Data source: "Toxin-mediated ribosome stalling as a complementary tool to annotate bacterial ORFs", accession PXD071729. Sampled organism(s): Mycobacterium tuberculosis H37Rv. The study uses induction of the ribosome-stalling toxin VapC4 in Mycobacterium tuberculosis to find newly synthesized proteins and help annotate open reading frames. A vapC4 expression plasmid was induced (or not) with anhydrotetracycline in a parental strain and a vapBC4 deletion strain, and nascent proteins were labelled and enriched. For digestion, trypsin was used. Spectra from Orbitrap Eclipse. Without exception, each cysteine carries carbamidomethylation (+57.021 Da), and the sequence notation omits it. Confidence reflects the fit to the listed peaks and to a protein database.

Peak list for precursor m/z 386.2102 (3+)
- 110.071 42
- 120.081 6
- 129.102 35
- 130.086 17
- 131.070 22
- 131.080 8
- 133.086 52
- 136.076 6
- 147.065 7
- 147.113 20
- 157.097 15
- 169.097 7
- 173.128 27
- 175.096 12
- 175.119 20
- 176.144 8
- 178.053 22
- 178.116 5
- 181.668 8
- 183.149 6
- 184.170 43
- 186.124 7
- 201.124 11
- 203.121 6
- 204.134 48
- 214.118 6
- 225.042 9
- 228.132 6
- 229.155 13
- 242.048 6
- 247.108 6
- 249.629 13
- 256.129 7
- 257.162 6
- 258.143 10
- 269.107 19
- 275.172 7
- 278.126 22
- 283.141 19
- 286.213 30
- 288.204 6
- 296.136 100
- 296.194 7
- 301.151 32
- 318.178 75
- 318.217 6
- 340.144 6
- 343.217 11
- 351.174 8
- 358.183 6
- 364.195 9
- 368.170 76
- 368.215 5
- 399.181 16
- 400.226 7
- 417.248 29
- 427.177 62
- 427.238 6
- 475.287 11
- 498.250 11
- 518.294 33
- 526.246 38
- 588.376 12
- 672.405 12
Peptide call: SAHMVLTVNGK (99%)
Mods: none
Calculated monoisotopic mass: 1155.6070 Da
Explained intensity: 54%
Bonds covered: 8 of 10
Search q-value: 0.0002
Protein: Lipoarabinomannan carrier protein LprG (lprG, P9WK45)
Location: 57-67
Organism: Mycobacterium tuberculosis
Precursor neutral mass: 1155.609 Da
Assigned peaks:
147.113: y1
204.134: y2
318.178: y3
417.248: y4
518.294: y5
296.136: b3
427.177: b4
526.246: b5
129.102: y1-H2O
130.086: y1-NH3
186.124: y2-H2O
301.151: y3-NH3
278.126: b3-H2O
131.080: a2
399.181: a4
498.250: a5
173.128: internal TV-CO
201.124: internal TV
214.118: internal VN
269.107: internal HM
340.144: internal AHM
110.071: H immonium